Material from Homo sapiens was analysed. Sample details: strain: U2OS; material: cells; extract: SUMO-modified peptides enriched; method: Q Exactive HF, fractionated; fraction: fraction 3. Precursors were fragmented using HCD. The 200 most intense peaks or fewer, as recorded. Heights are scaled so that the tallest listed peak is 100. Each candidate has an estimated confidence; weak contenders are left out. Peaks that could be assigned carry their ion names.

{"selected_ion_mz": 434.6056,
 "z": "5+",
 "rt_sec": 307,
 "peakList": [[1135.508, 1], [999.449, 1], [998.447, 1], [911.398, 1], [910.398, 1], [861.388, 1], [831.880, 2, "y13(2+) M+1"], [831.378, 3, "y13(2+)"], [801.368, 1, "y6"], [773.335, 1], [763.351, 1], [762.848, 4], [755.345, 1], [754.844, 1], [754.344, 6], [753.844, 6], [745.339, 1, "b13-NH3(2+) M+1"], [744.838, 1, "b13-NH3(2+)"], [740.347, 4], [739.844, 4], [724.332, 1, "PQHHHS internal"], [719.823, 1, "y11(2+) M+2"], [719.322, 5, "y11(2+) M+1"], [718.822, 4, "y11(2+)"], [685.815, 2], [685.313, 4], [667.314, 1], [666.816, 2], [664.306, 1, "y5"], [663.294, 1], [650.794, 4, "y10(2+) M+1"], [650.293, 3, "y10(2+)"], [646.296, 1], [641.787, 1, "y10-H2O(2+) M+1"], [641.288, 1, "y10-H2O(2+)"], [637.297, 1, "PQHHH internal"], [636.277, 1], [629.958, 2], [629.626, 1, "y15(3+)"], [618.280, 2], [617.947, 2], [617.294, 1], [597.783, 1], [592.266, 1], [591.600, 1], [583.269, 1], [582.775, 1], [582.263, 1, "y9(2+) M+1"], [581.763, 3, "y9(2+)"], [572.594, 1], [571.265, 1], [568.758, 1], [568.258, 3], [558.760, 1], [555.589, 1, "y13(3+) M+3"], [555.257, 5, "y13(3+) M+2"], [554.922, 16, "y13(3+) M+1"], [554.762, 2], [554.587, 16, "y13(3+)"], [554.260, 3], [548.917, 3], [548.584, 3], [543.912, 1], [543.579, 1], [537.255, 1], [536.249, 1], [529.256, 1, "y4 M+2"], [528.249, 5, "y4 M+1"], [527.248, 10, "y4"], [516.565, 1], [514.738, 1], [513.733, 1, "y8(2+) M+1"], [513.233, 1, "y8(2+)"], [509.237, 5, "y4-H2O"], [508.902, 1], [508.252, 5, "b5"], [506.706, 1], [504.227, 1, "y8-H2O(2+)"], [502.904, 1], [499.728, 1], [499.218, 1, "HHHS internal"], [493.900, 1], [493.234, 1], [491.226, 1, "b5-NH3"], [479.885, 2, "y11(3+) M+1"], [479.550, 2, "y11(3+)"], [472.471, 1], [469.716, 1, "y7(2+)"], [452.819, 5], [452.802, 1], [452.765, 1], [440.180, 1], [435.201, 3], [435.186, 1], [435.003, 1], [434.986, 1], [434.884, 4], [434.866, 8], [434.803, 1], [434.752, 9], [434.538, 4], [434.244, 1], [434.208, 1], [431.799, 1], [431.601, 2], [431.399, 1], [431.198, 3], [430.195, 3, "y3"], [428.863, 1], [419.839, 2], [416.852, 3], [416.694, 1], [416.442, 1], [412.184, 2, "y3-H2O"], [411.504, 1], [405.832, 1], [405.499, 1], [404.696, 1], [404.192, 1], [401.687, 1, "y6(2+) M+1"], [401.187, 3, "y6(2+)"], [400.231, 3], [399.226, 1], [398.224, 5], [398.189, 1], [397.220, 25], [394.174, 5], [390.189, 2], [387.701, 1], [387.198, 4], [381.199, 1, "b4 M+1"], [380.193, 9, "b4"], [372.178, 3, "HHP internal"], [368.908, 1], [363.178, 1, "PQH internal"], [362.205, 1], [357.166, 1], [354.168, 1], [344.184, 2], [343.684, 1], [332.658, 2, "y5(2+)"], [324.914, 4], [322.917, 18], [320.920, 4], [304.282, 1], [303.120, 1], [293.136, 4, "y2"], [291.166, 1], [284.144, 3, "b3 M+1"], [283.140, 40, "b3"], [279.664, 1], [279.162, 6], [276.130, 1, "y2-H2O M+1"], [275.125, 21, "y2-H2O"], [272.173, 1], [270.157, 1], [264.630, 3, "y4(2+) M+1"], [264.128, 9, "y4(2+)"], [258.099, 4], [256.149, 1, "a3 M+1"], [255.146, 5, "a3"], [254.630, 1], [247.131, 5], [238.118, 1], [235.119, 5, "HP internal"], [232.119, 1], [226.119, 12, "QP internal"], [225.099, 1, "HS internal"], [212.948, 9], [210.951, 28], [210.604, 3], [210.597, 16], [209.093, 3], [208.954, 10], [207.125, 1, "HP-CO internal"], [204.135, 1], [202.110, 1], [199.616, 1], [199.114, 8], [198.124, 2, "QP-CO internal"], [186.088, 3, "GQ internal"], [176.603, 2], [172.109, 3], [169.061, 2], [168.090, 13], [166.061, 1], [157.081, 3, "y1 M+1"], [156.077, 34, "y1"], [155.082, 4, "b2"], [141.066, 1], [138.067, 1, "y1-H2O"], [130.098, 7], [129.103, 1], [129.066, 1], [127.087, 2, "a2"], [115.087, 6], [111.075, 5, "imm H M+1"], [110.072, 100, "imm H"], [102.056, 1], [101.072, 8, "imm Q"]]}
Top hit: PGQPQPQHHHSHHHPHHH
Confidence: confident
Molecular formula: C94H125N39O23
Calculated monoisotopic mass: 2167.9811 Da
Precursor mass error: +4.9 ppm
Share of listed intensity explained: 52%
Source protein: FMR1-interacting protein NUFIP2 (NUFIP2, Q7Z417)
Taxon: Homo sapiens
Neutral mass: 2167.992 Da
Residues the ladder does not order: P1-G2, P6-Q7